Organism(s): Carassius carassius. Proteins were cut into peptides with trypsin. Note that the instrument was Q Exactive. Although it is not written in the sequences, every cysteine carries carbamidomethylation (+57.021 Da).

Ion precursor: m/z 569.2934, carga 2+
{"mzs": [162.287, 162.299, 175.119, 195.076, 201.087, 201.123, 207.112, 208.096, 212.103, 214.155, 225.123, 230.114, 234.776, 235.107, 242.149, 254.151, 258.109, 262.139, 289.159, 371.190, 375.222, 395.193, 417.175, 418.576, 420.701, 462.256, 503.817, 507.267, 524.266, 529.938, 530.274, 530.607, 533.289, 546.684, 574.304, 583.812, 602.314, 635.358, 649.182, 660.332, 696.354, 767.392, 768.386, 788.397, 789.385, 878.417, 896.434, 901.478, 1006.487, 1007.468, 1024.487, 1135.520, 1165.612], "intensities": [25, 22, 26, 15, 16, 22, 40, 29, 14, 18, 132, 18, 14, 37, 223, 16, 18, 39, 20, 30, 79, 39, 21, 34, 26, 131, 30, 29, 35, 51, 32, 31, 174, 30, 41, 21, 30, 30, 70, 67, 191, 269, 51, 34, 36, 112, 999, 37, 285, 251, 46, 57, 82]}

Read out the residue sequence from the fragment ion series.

The neutral mass of the precursor (m/z 569.2934, 2+) is 1136.572 Da.

y ladder from the C-terminus, baseline water + proton = 19.018:
y2 262.139: +243.121 = tentatively D + K, or R + S, order unknown
y3 375.222: +113.083 = L/I
y4 462.256: +87.034 = S
y5 533.289: +71.033 = A
y6 696.354: +163.065 = Y
y7 767.392: +71.038 = A
y8 896.434: +129.042 = E
y9 1024.487: +128.053 = Q
Subtracting the last y ion from MH+: 113.09 = L/I

From a start of one proton (1.007), the b ions read from the N-terminal end:
b2 242.149: +241.142 = tentatively L/I + Q, order unknown
b3 371.190: +129.041 = E

Putting the steps together: LQEAYASL[gap 243.121]. This is not a full sequence. Read L as L or I.

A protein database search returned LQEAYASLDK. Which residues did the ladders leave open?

The gap of 243.121 is DK, calculated 243.122.
Calculated mass 1136.571 Da; observed 1136.572 Da.

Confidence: confident, 99%
Interpreted peaks:
* 201.09 = internal-EA
* 201.12 = internal-SL
* 207.11 = internal-AY-CO
* 214.16 = a2
* 225.12 = b2-NH3
* 230.11 = internal-QE-CO
* 235.11 = internal-AY
* 242.15 = b2
* 258.11 = internal-QE
* 262.14 = y2
* 371.19 = b3
* 375.22 = y3
* 462.26 = y4
* 533.29 = y5
* 696.35 = y6
* 767.39 = y7
* 878.42 = y8-H2O
* 896.43 = y8
* 1006.49 = y9-H2O
* 1007.47 = y9-NH3
* 1024.49 = y9